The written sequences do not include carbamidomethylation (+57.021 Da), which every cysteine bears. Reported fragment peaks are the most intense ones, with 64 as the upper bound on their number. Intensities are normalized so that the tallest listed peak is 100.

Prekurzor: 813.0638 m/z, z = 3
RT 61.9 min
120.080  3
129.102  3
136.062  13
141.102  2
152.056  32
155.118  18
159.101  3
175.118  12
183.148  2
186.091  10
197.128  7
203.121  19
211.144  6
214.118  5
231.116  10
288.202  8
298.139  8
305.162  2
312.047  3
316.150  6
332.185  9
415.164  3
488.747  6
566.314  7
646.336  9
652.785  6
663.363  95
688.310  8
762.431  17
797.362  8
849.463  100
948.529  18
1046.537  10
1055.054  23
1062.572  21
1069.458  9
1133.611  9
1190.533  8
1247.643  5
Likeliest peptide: VMDS(ph)PERPVVNANVSVPLMFR (confidence 99%)
Mods: phosphorylation on S4
Molecular formula: C103H170N29O33PS2
Calculated mass: 2436.1695 Da
Mass error: +0.0 ppm
Matched intensity: 78%
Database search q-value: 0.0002
Protein: Spindle and centriole-associated protein 1 (SPICE1, Q8N0Z3)
Protein positions: 474-494
Precursor neutral mass: 2436.170 Da
Order taken from the database: V1-M2, S4-V10, L18-F20
Matched peaks: 849.463 = y(7), 663.363 = y(5), 1055.054 = y(19)-H3PO4++, 1062.572 = y(9), 203.121 = a(2), 948.529 = y(8), 762.431 = y(6), 175.118 = y(1), 231.116 = b(2), 1046.537 = y(18)++, 332.185 = y(5)++, 646.336 = y(5)-NH3, 1133.611 = y(10), 688.310 = b(12)++, 1190.533 = b(10), 797.362 = b(7)-H3PO4, 197.128 = PV internal, 566.314 = y(4), 211.144 = PL internal, 652.785 = b(11)++, 214.118 = VN internal, 1247.643 = y(11), 415.164 = b(4)-H3PO4, 120.080 = imm(F), 183.148 = PL-CO internal, 305.162 = y(2)-NH3

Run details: The biological source of the sample is Homo sapiens. Recorded for this sample: material: cancer cell line. Peptides were produced with trypsin as the protease. Spectra from Q Exactive Plus.